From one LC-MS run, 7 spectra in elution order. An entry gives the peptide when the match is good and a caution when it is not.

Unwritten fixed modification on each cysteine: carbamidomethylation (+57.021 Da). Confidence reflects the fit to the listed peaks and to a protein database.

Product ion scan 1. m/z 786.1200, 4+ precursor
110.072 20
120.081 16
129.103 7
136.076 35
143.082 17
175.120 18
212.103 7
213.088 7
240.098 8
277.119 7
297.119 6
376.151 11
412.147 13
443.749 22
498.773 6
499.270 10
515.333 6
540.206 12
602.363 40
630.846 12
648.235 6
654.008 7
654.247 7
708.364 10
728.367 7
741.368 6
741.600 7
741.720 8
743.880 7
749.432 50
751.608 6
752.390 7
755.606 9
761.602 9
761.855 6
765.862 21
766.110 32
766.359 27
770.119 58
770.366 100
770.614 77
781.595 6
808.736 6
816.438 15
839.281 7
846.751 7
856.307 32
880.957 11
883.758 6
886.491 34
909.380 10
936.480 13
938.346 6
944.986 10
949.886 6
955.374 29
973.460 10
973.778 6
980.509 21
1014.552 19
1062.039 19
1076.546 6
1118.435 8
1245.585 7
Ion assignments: 175.12 y1 | 515.33 y4 | 602.36 y5 | 749.43 y6 | 886.49 y7 | 443.75 y7 2+ | 1014.55 y8 | 630.85 y10 2+ | 752.39 y12 2+ | 816.44 y13 2+ | 880.96 y14 2+ | 944.99 y15 2+ | 980.51 y16 2+ | 654.01 y16 3+ | 1062.04 y17 2+ | 708.36 y17 3+ | 808.74 y20 3+ | 846.75 y21 3+ | 498.77 y8-H2O 2+ | 499.27 y8-NH3 2+ | 743.88 y12-NH3 2+ | 936.48 y15-NH3 2+ | 240.10 b2-CH4SO | 297.12 b3-CH4SO | 412.15 b4-CH4SO | 540.21 b5-CH4SO | 654.25 b6-CH4SO | 856.31 b8-CH4SO | 955.37 b9-CH4SO | 1118.44 b10-CH4SO | 770.12 precursor-CH4SO 4+ | 110.07 imm(H) | 120.08 imm(F) | 136.08 imm(Y) | 770.37 precursor-CH4SO 4+ M+1 | 770.61 precursor-CH4SO 4+ M+2
Rank 1: [+42.0106]-M[+15.9949]NGDQNSDVYAQEKQDFVQHFSQIVR
ID confidence: probable, 90%

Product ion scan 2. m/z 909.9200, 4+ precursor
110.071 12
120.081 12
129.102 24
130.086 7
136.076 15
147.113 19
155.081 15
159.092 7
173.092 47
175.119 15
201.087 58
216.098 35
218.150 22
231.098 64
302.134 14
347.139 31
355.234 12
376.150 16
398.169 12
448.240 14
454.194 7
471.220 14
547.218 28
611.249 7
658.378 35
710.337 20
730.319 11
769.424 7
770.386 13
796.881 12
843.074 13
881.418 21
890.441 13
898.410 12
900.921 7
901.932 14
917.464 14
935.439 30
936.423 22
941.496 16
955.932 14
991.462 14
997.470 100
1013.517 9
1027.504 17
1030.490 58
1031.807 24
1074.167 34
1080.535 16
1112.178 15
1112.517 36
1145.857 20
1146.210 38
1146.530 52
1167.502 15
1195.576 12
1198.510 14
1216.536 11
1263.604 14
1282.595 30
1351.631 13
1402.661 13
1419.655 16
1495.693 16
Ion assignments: 147.11 y1 | 218.15 y2 | 448.24 y4 | 658.38 y6 | 917.46 y8 | 1080.54 y9 | 1195.58 y10 | 1282.60 y11 | 1419.66 y12 | 710.34 y12 2+ | 1263.60 y21 2+ | 1402.66 y23 2+ | 935.44 y23 3+ | 1495.69 y24 2+ | 997.47 y24 3+ | 1030.49 y25 3+ | 1074.17 y26 3+ | 1112.18 y27 3+ | 1145.86 y28 3+ | 201.09 b2 | 302.13 b3 | 547.22 b5 | 129.10 y1-H2O | 130.09 y1-NH3 | 398.17 b4-H2O | 173.09 a2 | 216.10 internal-TN | 231.10 internal-ET | 347.14 internal-TNM | 110.07 imm(H) | 136.08 imm(Y) | 159.09 imm(W) | 1112.52 y27 3+ M+1
Rank 1: AETNMVWYDWMRPSHAQLHSDYMQPLTEAK selected as M+1
ID confidence: probable, 90%

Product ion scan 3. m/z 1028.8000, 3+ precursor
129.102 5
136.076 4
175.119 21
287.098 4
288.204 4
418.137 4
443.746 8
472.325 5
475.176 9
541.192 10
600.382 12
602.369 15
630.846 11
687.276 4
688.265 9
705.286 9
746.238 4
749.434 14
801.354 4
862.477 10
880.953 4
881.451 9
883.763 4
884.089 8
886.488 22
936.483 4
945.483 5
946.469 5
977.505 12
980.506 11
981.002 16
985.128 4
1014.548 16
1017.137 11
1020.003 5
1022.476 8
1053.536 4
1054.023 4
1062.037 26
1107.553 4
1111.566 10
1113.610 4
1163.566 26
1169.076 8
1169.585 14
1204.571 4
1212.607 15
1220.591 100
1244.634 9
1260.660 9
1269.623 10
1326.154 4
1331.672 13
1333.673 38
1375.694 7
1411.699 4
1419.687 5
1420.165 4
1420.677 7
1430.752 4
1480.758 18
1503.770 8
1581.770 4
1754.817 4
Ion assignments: 175.12 y1 | 602.37 y5 | 749.43 y6 | 886.49 y7 | 443.75 y7 2+ | 1014.55 y8 | 1113.61 y9 | 1260.66 y10 | 630.85 y10 2+ | 1375.69 y11 | 1503.77 y12 | 880.95 y14 2+ | 980.51 y16 2+ | 1062.04 y17 2+ | 1111.57 y18 2+ | 1169.08 y19 2+ | 1212.61 y20 2+ | 1269.62 y21 2+ | 1333.67 y22 2+ | 1419.69 y24 2+ | 418.14 b4 | 936.48 y15-NH3 2+ | 1053.54 y17-NH3 2+ | 1022.48 precursor-H2O 3+ | 287.10 internal-NGD | 136.08 imm(Y) | 881.45 y14 2+ M+1 | 981.00 y16 2+ M+1 | 1169.59 y19 2+ M+1
Rank 1: MNGDQNSDVYAQEKQDFVQHFSQIVR selected as M+1
ID confidence: possible, 40%
Lower-ranked matches: MNGDQ[+0.9840]NSDVYAQEKQDFVQHFSQIVR (unlikely, 35%); MN[+0.9840]GDQNSDVYAQEKQDFVQHFSQIVR (unlikely, 10%)

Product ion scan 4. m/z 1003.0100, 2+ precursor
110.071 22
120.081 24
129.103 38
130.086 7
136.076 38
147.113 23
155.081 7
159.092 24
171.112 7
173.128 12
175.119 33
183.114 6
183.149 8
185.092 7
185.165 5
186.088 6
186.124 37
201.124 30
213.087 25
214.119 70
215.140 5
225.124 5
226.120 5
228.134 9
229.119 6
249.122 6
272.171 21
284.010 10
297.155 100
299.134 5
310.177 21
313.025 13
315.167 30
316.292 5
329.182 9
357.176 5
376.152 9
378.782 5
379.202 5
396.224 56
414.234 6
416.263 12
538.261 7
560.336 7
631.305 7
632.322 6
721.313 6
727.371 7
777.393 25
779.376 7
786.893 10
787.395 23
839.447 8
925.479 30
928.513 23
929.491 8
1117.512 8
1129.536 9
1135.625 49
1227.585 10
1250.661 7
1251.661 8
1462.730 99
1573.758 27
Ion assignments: 147.11 y1 | 560.34 y5 | 925.48 y8 | 1135.63 y10 | 1250.66 y11 | 1462.73 y13 | 214.12 b2 | 315.17 b3 | 414.23 b4 | 129.10 y1-H2O | 130.09 y1-NH3 | 201.12 y2-NH3 | 1573.76 y14-NH3 | 786.89 y14-H2O 2+ | 297.16 b3-H2O | 396.22 b4-H2O | 186.12 a2 | 185.09 internal-PD-CO | 213.09 internal-PD | 215.14 internal-LT | 226.12 internal-QP | 228.13 internal-VQ | 329.18 internal-TVQ | 120.08 imm(F) | 787.40 y14-H2O 2+ M+1 | 1251.66 y11 M+1
Rank 1: NVTVQPDDPISFMQLTAK selected as M+1
ID confidence: probable, 90%

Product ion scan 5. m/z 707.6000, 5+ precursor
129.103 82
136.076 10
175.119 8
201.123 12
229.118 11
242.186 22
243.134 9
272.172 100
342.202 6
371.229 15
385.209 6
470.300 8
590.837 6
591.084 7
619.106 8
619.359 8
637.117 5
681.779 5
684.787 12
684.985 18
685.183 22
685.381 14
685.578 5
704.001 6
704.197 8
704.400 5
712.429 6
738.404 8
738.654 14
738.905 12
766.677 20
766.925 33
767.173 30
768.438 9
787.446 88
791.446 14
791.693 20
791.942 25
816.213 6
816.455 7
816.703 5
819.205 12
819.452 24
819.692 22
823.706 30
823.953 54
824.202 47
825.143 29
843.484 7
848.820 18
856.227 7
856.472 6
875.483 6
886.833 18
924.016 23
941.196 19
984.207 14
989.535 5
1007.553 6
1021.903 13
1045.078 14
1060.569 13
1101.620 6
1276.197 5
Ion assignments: 175.12 y1 | 272.17 y2 | 768.44 y20 3+ | 787.45 y21 3+ | 825.14 y22 3+ | 848.82 y23 3+ | 886.83 y24 3+ | 941.20 y25 3+ | 984.21 y26 3+ | 1021.90 y27 3+ | 684.79 y30 5+ | 242.19 b2 | 371.23 b3 | 470.30 b4 | 712.43 b6 | 875.48 b7 | 989.54 b8 | 1060.57 b9 | 704.00 precursor-NH3 5+ | 342.20 internal-EVL | 136.08 imm(Y) | 684.99 y30 5+ M+1 | 685.18 y30 5+ M+2 | 685.38 y30 5+ M+3 | 704.20 precursor-NH3 5+ M+1 | 704.40 precursor-NH3 5+ M+2
Rank 1: LKEVLEYNAIGGKYNRGLTVVVAFRELVEPR selected as M+1
ID confidence: likely, 80%
Lower-ranked matches: LKEVLEYNAIGGKYN[+0.9840]RGLTVVVAFRELVEPR (unlikely, 5%)
Deamidation and a 13C precursor both add about 1 Da.

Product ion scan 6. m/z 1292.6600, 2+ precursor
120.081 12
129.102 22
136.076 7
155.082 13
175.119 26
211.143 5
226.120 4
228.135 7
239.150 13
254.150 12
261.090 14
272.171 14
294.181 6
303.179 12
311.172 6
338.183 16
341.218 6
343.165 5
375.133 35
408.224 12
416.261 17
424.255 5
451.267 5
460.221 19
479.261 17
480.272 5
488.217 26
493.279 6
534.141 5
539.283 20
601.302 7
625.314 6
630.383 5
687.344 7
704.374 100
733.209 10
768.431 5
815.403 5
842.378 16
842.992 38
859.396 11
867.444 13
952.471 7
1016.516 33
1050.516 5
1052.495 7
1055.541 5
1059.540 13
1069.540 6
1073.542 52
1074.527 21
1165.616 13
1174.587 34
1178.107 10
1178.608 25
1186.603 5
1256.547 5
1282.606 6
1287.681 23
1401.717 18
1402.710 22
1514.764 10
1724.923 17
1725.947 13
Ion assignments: 294.18 y2 | 408.22 y3 | 479.26 y4 | 704.37 y6 | 1016.52 y9 | 1073.54 y10 | 1174.59 y11 | 1287.68 y12 | 1401.72 y13 | 1724.92 y16 | 261.09 b2 | 375.13 b3 | 488.22 b4 | 601.30 b5 | 859.40 b8 | 1069.54 b10 | 129.10 y1-H2O | 687.34 y6-NH3 | 815.40 y7-NH3 | 842.38 b8-NH3 | 460.22 a4 | 155.08 internal-GP | 211.14 internal-PL | 226.12 internal-QP | 228.14 internal-NI | 341.22 internal-NIL | 120.08 imm(F) | 1402.71 y13 M+1
Rank 1: MENILSGNPLLNLTGPSQPQANFK selected as M+1
ID confidence: possible, 45%
Lower-ranked matches: MENILSGNPLLN[+0.9840]LTGPSQPQANFK (unlikely, 35%); MENILSGN[+0.9840]PLLNLTGPSQPQANFK (unlikely, 10%)

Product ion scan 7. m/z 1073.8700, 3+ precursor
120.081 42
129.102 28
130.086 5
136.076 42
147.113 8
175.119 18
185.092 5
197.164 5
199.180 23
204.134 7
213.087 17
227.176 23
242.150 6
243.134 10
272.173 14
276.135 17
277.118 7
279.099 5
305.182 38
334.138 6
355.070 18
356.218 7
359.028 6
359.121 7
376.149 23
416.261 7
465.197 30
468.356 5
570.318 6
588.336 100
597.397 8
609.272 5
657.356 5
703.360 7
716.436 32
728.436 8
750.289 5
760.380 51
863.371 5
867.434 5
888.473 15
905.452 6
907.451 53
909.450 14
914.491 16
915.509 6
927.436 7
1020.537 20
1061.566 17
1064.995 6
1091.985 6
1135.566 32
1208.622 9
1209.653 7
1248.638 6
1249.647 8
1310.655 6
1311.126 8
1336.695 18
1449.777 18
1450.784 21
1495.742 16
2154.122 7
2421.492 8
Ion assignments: 147.11 y1 | 204.13 y2 | 305.18 y3 | 588.34 y6 | 703.36 y7 | 760.38 y8 | 907.45 y9 | 1020.54 y10 | 1135.57 y11 | 1248.64 y12 | 468.36 b4 | 597.40 b5 | 728.44 b6 | 914.49 b8 | 1061.57 b9 | 1208.62 b10 | 1336.70 b11 | 1449.78 b12 | 129.10 y1-H2O | 130.09 y1-NH3 | 570.32 y6-H2O | 185.09 internal-PS | 199.18 internal-IL-CO | 213.09 internal-DP | 227.18 internal-IL | 242.15 internal-QI | 243.13 internal-LE | 276.14 internal-FQ | 277.12 internal-EF | 279.10 internal-DY | 334.14 internal-GEF | 356.22 internal-LLE | 359.12 internal-QDD | 120.08 imm(F) | 136.08 imm(Y) | 1249.65 y12 M+1 | 1450.78 b12 M+1
Rank 1: KILLEMGEFFQIQDDYLDLFGDPSVTGK selected as M+1
ID confidence: possible, 55%
Lower-ranked matches: KILLEMGEFFQIQ[+0.9840]DDYLDLFGDPSVTGK (unlikely, 30%)
Deamidation and a 13C precursor both add about 1 Da.

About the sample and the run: This sample is of Homo sapiens origin. Proteolysis was carried out with trypsin. Method used for fragmentation: HCD.